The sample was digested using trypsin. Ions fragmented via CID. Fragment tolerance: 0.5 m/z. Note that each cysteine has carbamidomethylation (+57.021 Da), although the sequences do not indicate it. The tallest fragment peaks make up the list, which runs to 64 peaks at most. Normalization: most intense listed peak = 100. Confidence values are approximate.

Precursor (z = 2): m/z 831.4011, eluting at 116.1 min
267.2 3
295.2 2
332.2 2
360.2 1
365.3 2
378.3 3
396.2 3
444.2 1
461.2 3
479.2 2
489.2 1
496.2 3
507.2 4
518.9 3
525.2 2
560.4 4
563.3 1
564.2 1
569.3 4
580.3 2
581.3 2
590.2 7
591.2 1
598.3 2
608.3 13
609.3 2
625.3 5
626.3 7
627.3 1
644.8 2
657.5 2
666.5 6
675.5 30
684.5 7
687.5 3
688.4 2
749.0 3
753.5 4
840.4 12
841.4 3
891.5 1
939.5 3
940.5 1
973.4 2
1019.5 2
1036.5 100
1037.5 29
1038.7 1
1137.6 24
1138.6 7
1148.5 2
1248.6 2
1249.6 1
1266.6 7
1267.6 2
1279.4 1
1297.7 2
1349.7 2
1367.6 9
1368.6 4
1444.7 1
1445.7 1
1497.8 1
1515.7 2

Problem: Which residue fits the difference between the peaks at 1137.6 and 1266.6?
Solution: The step is 129.0; glutamate (E) has residue mass 129.0 and matches it.

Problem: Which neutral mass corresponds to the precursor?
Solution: By the relation M = (m/z − 1.00728) × 2, M is 1660.788 Da.

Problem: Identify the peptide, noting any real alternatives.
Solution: FFTETPVSQEMFAK, probability 99%

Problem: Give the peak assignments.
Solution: a2 267.2, b2 295.2, y3 365.3, b3-H2O 378.3, b3 396.2, y8-H2O++ 461.2, y4 496.2, b4-H2O 507.2, y9++ 518.9, b4 525.2, y10-H2O++ 560.4, y10++ 569.3, a5 598.3, b5-H2O or y5-NH3 608.3, y5 625.3, b5 626.3, b5 isotope 627.3, y12-H2O++ 675.5, y12++ 684.5, y13-H2O++ 749.0, y6 753.5, y7 840.4, y7 isotope 841.4, b8-H2O 891.5, y8 939.5, y8 isotope 940.5, y9 1036.5, y10 1137.6, b10-H2O 1148.5, y11-H2O 1248.6, y11 1266.6, y11 isotope 1267.6, b11 1297.7, y12-H2O 1349.7, y12 1367.6, y12 isotope 1368.6, b12 1444.7, b12 isotope 1445.7, b13 1515.7

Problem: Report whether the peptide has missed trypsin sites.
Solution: Zero missed sites.

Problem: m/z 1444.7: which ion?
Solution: Ion: b12. m/z: 1444.7. Corresponds to the first 12 residues (FFTETPVSQEMF), charge 1+.

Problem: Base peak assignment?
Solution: The peak at m/z 1036.5 belongs to y9, i.e. the last 9 residues (PVSQEMFAK), charge 1+.

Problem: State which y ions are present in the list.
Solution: y3, y4, y5, y6, y7, y8, y9, y10, y11 and y12.